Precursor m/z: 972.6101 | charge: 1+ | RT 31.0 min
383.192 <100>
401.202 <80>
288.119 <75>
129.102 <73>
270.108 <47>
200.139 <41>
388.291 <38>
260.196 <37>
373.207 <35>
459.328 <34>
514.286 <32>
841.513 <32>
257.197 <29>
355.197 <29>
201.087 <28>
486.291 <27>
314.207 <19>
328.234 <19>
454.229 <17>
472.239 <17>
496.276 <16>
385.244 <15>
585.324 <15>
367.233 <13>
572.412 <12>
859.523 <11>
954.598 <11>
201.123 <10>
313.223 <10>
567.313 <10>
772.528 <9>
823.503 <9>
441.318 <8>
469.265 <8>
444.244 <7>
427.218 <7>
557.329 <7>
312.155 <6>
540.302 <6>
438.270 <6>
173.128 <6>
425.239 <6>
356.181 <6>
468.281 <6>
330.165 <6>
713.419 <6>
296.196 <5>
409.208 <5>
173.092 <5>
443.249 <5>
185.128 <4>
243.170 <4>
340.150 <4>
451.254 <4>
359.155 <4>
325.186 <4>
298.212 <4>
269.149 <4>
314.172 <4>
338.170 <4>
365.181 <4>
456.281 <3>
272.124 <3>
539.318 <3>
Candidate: AESLIAKKI
ID confidence: confident
Other possibilities: n/a
Molecular formula: C44H81N11O13
Precursor mass error: +1.3 ppm
Explained intensity: 72%
Protein: T-complex protein 1 subunit beta (CCT2, P78371)
Position in protein: 113-121
Precursor neutral mass: 971.603 Da
Ion assignments: 260.196 is y2 +KI; 388.291 is y3 +K; 459.328 is y4 +A; 572.412 is y5 +I; 772.528 is y7 +SL; 201.087 is b2 +AE; 288.119 is b3 +S; 401.202 is b4 +L; 514.286 is b5 +I; 585.324 is b6 +A; 713.419 is b7 +K; 841.513 is b8 +K; 441.318 is y4-H2O; 383.192 is b4-H2O; 496.276 is b5-H2O; 567.313 is b6-H2O; 823.503 is b8-H2O; 173.092 is a2; 373.207 is a4; 486.291 is a5; 557.329 is a6; 954.598 is prec-H2O; 173.128 is int(SL-CO); 185.128 is int(IA); 200.139 is int(AK); 201.123 is int(SL); 257.197 is int(KK); 296.196 is int(SLI-H2O); 298.212 is int(LIA); 312.155 is int(ESL-H2O); 313.223 is int(IAK); 314.207 is int(SLI); 328.234 is int(AKK); 330.165 is int(ESL); 385.244 is int(SLIA); 443.249 is int(ESLI)

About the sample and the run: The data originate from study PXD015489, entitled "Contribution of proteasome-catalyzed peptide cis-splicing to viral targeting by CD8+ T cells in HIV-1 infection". The sample analysed here came from Homo sapiens. Sample conditions: strain: C8166; material: T cell line cells; treatment: uninfected; extract: HLA class I-bound peptides (W6/32 immunoprecipitation). The spectra come from peptides that were not subjected to protease digestion. The instrument was Orbitrap Fusion Lumos.